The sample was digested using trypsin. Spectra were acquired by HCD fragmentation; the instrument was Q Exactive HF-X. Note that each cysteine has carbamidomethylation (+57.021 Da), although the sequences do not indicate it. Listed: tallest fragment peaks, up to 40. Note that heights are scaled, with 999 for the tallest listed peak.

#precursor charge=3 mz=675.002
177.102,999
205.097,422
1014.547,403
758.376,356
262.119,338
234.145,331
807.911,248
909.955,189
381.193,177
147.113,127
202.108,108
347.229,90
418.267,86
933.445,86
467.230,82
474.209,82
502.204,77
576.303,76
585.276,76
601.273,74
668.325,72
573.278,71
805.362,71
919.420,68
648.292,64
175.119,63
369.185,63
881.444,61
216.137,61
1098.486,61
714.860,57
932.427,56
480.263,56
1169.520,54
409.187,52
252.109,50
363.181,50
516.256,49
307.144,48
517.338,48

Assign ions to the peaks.
147.113 -> y1+ +K, 234.145 -> y2+ +S, 347.229 -> y3+ +I, 418.267 -> y4+ +A, 517.338 -> y5+ +V, 1014.547 -> y10+, 576.303 -> y11++ +H, 714.860 -> y13++ +YN, 758.376 -> y14++ +S, 807.911 -> y15++ +V, 881.444 -> y16++ +F, 909.955 -> y17++ +G, 205.097 -> b2+ +GF, 262.119 -> b3+ +G, 409.187 -> b4+ +F, 216.137 -> y2-H2O+, 177.102 -> a2+, 381.193 -> a4+, 252.109 -> internal-NH, 502.204 -> internal-SYNH

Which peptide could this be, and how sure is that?
GFGFVSYNHPAEAEVAISK
Estimated probability: 99%
Alternatives: none